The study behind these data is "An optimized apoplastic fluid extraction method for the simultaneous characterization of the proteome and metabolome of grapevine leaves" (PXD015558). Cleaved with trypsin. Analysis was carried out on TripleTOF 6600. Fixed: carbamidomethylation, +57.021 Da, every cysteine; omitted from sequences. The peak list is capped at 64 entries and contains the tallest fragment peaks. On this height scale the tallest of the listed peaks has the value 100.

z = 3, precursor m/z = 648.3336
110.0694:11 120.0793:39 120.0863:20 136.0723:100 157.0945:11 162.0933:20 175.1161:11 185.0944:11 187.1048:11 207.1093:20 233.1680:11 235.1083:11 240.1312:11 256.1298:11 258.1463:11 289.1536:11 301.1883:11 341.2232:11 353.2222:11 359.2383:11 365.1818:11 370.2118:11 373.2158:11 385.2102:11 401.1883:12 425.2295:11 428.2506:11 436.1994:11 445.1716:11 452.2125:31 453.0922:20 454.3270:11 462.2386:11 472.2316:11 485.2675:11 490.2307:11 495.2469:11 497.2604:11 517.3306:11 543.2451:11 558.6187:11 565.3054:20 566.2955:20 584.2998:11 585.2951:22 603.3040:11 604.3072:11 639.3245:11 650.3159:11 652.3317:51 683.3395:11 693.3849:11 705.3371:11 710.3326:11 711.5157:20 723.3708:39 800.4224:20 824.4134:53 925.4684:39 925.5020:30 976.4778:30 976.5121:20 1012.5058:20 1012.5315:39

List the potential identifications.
{"FSPSAIGSALSTTASLYNR": "almost certain"}

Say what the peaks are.
| m/z | ion |
|---|---|
| 120.0793 | imm F |
| 136.0723 | imm Y |
| 175.1161 | y(1) |
| 207.1093 | a(2) |
| 235.1083 | b(2) |
| 240.1312 | IGS-H2O internal |
| 256.1298 | PSA internal |
| 258.1463 | IGS internal |
| 289.1536 | y(2) |
| 401.1883 | b(4)-H2O |
| 452.2125 | y(3) |
| 472.2316 | b(5)-H2O |
| 490.2307 | b(5) |
| 565.3054 | y(4) |
| 585.2951 | b(6)-H2O |
| 603.3040 | b(6) |
| 652.3317 | y(5) |
| 705.3371 | y(6)-H2O |
| 723.3708 | y(6) |
| 824.4134 | y(7) |
| 925.4684 | y(8) |
| 1012.5058 | y(9) |

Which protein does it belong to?
Subtilisin-like protease SBT2.2 (VitviT2T_015698, A0ABY9CPR8), residues 639 to 657; it is shared, with other genes numbering 2.

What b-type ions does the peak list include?
b2, b5 and b6.

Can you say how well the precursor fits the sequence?
The error is -0.3 ppm relative to the theoretical m/z of 648.3338.

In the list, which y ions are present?
y1, y2, y3, y4, y5, y6, y7, y8 and y9.